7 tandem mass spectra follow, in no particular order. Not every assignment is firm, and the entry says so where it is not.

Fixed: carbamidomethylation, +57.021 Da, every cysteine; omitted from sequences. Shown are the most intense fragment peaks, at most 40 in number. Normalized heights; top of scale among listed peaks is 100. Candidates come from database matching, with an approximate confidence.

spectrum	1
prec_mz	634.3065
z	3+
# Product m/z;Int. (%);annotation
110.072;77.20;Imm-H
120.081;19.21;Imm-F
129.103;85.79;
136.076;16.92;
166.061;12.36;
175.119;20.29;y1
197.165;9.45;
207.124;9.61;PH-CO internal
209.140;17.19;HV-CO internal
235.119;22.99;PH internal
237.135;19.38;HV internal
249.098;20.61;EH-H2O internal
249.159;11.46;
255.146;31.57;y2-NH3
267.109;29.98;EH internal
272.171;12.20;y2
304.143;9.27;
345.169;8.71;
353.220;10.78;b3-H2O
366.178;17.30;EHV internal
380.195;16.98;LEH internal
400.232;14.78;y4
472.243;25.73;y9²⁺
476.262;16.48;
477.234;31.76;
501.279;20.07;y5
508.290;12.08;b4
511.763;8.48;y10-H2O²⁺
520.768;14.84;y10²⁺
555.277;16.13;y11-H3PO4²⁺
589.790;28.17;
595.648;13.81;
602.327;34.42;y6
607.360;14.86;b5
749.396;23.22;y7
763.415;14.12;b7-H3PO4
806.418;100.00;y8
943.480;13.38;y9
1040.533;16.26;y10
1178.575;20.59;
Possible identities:
* KLEHVSS(+79.97)PHGFTTGAPR (confidence 0.80)
* KLEHVS(+79.97)SPHGFTTGAPR (confidence 0.15)
The doubt is over which residue is modified.
Measured neutral mass: 1899.898 Da

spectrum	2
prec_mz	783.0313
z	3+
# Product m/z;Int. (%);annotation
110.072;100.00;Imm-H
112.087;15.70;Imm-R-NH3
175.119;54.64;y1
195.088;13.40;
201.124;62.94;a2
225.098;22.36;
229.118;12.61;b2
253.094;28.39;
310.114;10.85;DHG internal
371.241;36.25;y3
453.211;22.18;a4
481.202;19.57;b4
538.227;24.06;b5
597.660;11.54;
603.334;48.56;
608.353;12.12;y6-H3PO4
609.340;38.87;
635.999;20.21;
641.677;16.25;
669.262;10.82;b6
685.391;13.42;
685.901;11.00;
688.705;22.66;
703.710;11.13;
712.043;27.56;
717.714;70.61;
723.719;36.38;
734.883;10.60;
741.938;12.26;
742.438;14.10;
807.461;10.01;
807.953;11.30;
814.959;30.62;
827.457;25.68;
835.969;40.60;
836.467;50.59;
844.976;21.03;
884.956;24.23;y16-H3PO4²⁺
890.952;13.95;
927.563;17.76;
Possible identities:
* DIDHGMISVRPPS(+79.97)RPAS(+79.97)PVR (confidence 0.50)
* DIDHGMIS(+79.97)VRPPSRPAS(+79.97)PVR (confidence 0.40)
The doubt is over which residue is modified.
Measured neutral mass: 2346.072 Da

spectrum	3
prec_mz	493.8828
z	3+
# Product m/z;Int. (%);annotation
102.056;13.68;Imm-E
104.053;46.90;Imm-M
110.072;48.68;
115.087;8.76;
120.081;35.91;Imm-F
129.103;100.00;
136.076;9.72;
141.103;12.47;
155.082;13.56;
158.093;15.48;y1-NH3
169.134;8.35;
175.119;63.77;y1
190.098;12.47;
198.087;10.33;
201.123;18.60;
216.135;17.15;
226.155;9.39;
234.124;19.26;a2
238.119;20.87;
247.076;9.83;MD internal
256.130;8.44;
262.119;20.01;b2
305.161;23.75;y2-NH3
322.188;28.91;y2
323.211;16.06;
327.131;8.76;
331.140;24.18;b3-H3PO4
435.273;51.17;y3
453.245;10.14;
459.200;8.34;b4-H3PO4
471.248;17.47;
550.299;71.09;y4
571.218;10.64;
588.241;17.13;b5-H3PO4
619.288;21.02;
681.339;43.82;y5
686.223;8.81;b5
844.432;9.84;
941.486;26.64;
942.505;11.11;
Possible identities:
* NFS(+79.97)QELMDIFR (confidence 0.99)
Modifications: phosphorylation on S3; Chemical formula: C62H95N16O22PS; Precursor error: +0.0 ppm; Explained intensity: 54%; Measured neutral mass: 1478.627 Da

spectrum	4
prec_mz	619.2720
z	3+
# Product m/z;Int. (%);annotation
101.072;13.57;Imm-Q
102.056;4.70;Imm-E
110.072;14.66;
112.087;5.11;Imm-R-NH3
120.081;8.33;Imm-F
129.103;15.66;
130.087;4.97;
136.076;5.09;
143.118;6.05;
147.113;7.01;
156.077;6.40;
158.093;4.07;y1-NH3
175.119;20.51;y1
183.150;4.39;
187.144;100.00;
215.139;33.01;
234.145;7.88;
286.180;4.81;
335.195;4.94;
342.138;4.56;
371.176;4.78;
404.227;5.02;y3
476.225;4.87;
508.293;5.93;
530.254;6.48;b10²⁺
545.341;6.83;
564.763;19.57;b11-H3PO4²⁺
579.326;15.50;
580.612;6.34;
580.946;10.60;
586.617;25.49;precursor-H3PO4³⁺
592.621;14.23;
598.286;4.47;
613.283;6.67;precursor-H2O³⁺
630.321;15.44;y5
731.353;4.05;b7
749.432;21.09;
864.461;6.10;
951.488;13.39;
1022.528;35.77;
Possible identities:
* RSGPFGEGRDS(+79.97)PETQR (confidence 0.90)
Modifications: phosphorylation on S11; Chemical formula: C72H115N26O30P; Precursor error: -3.7 ppm; Explained intensity: 27%; Measured neutral mass: 1854.794 Da

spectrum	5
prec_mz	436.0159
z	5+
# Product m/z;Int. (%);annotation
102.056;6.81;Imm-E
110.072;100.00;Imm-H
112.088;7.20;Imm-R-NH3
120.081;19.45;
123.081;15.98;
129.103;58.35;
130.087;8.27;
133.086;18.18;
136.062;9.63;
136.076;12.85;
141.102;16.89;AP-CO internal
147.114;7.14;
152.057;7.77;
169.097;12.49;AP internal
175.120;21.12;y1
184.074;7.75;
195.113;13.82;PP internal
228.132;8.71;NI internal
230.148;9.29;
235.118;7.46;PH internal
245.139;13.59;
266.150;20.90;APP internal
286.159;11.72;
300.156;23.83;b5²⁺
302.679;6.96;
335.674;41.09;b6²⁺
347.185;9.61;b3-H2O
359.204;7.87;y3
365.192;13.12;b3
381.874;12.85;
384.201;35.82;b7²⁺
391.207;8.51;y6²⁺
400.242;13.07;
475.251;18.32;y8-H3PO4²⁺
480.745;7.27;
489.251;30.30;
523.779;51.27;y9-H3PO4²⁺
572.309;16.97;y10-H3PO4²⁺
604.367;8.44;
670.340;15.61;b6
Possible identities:
* HNIPHAPPAPPS(+79.97)VHERPSR (confidence 0.99)
Modifications: phosphorylation on S12; Chemical formula: C92H143N32O28P; Precursor error: -2.6 ppm; Explained intensity: 62%; Measured neutral mass: 2175.043 Da

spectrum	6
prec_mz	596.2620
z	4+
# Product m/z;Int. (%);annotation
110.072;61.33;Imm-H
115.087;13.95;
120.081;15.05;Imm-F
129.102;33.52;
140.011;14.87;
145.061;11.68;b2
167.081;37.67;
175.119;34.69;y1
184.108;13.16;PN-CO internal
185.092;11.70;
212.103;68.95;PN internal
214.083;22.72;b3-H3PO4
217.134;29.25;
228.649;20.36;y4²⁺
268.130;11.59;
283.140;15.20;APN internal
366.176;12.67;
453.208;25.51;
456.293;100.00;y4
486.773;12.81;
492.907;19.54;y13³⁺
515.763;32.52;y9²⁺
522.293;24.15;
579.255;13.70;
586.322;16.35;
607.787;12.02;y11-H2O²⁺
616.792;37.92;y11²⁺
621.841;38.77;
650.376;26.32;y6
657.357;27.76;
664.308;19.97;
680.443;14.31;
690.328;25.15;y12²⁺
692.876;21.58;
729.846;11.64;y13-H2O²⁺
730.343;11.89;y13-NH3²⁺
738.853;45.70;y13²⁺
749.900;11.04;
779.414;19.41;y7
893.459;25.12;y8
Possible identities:
* SGS(+79.97)PTGGAPNPFSDHNEGHPALR (confidence 0.95)
Modifications: phosphorylation on S3; Chemical formula: C97H145N32O37P; Precursor error: +0.1 ppm; Explained intensity: 62%; Measured neutral mass: 2381.019 Da

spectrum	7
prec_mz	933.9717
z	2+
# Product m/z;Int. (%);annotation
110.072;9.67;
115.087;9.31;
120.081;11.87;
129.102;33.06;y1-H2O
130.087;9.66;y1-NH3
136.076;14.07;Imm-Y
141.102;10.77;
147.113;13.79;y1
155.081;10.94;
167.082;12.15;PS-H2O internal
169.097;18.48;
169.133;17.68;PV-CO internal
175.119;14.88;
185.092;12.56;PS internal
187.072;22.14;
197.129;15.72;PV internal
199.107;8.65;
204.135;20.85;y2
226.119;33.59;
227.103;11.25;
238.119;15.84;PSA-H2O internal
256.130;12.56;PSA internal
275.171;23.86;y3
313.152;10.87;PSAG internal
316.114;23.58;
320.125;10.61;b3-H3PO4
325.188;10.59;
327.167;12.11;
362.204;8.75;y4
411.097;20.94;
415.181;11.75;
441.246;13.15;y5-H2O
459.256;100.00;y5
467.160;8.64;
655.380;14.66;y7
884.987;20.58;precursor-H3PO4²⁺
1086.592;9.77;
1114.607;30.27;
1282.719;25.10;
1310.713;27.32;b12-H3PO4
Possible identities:
* S(+79.97)YSVTDRLPLPVPSAGK (confidence 0.35)
* SYS(+79.97)VTDRLPLPVPSAGK (confidence 0.35)
* SYSVT(+79.97)DRLPLPVPSAGK (confidence 0.15)
The doubt is over which residue is modified.
Measured neutral mass: 1865.929 Da

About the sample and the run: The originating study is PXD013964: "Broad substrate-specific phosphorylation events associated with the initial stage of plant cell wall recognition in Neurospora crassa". Organism of origin: Neurospora crassa. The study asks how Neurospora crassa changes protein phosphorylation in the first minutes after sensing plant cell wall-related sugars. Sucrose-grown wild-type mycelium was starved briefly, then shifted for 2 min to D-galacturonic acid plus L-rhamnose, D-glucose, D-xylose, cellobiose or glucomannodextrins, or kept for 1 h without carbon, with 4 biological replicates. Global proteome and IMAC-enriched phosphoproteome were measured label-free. The digestion used trypsin. MS/MS acquired on Q Exactive.